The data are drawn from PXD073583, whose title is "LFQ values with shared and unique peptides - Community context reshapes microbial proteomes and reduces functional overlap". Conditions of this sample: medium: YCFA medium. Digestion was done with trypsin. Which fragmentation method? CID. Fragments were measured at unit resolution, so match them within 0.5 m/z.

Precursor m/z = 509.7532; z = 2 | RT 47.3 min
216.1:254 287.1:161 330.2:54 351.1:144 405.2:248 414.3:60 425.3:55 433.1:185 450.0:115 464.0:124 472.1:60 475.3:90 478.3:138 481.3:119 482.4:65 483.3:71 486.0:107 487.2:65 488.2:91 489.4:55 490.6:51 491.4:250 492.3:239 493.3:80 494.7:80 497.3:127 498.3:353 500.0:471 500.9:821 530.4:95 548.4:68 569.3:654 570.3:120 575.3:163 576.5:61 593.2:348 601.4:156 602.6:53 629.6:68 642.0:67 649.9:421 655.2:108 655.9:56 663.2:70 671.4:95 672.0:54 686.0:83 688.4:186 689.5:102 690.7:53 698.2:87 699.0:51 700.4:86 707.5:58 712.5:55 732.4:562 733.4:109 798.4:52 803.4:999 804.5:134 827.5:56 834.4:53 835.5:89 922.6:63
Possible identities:
- TNAYAFFGK | firm
Modified residues: none
Molecular formula: C49H67N11O13
Theoretical neutral mass: 1017.4920 Da
Precursor mass error: -0.1 ppm
Bonds covered: 5 of 8
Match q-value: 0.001
Source protein: Acetolactate synthase-1/2/3 large subunit (SAMN02745229_02756, A0A1M5ZVY9)
Residues the ladder does not order: T1-N2, F7-K9
Fragment matches:
216.1 → b(2)
287.1 → b(3)
351.1 → y(3)
433.1 → b(4)-NH3
498.3 → y(4)
500.9 → p-H2O²⁺
569.3 → y(5)
570.3 → y(5) M+1
732.4 → y(6)
733.4 → y(6) M+1
798.4 → b(7)-NH3
803.4 → y(7)
804.5 → y(7) M+1